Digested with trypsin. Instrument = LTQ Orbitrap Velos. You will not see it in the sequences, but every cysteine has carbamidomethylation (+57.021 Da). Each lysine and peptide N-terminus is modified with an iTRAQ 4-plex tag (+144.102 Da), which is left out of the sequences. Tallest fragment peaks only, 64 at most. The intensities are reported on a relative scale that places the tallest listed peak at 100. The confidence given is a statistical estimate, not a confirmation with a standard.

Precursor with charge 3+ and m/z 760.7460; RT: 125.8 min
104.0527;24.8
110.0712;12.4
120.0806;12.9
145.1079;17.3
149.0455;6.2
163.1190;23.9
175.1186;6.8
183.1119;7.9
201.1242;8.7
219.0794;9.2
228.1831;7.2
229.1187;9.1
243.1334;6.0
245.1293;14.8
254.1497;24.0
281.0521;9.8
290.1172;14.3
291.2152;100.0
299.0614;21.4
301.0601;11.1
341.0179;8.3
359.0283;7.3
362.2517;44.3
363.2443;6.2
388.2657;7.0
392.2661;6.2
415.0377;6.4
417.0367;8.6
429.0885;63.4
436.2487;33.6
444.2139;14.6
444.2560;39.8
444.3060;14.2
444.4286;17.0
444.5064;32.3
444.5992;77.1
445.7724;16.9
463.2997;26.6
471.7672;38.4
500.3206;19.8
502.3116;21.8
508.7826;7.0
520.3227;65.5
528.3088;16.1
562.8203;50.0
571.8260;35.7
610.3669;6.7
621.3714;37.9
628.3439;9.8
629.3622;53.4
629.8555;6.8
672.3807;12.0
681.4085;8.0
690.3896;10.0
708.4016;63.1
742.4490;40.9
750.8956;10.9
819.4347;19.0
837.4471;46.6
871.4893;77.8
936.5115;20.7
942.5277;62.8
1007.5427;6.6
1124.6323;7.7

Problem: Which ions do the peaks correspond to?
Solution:
291.22 y1 +K
362.25 y2 +A
463.30 y3 +T
520.32 y4 +G
621.37 y5 +T
708.40 y6 +S
837.45 y7 +E
936.51 y8 +V
1007.54 y9 +A
500.32 b3 +ELL
629.36 b4 +E
742.45 b5 +L
871.49 b6 +E
942.53 b7 +A
502.31 y4-H2O
690.39 y6-H2O
819.43 y7-H2O
1124.63 b9-H2O
183.11 int LS-H2O
201.12 int LS
219.08 int SM
229.12 int VE
243.13 int LE
290.12 int SMA
104.05 imm(M)
145.11 intact tag

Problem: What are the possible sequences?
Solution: {"ELLELEALSMAVESTGTAK": "secure"}

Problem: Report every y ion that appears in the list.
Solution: y1, y2, y3, y4, y5, y6, y7, y8 and y9.